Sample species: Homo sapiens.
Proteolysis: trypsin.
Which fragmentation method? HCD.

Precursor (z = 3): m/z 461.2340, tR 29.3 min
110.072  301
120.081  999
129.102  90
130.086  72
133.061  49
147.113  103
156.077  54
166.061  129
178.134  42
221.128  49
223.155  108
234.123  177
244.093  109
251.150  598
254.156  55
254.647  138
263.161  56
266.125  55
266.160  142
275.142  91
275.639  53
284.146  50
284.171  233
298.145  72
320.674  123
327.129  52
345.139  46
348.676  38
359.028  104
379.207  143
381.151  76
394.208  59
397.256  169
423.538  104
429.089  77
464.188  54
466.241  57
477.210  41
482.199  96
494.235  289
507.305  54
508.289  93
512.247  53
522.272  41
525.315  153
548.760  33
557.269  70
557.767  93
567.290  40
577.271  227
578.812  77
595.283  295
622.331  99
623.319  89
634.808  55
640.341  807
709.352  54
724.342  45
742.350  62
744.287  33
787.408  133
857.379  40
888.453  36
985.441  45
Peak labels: y1 = 147.113, y2 = 284.171, y3 = 397.256, y4 = 525.315, y4(2+) = 263.161, y5 = 640.341, y5(2+) = 320.674, y6 = 787.408, y6(2+) = 394.208, y7 = 888.453, y10(2+) = 634.808, y10(3+) = 423.538, b2 = 251.150, b3 = 379.207, b4 = 494.235, b5 = 595.283, b5(2+) = 298.145, b6 = 742.350, b7 = 857.379, b8 = 985.441, y1-18 = 129.102, y1-17 = 130.086, y2-18 = 266.160, y4-18 = 507.305, y4-17 = 508.289, y4-17(2+) = 254.647, y5-17 = 623.319, y9-18(2+) = 557.269, y9-17(2+) = 557.767, b4-17 = 477.210, b5-18 = 577.271, b6-18 = 724.342, a2 = 223.155, a4 = 466.241, a5 = 567.290, int. QD = 244.093, int. HQ = 266.125, int. QDT-18 = 327.129, int. QDT = 345.139, int. HQD = 381.151, int. HQDT = 482.199, imm. H = 110.072, imm. F = 120.081
Sequence: LHQDTFN(deam)QLHK (confidence 99%)
Modified residues: deamidation on N7 | Chemical formula: C61H92N18O19 | Calculated mass: 1380.6786 Da | Precursor error: +1.1 ppm | Explained intensity: 83% | Bond coverage: 10 of 10 | Protein match: Beta-galactosidase-1-like protein 3 (GLB1L3, Q8NCI6) | Neutral mass: 1380.680 Da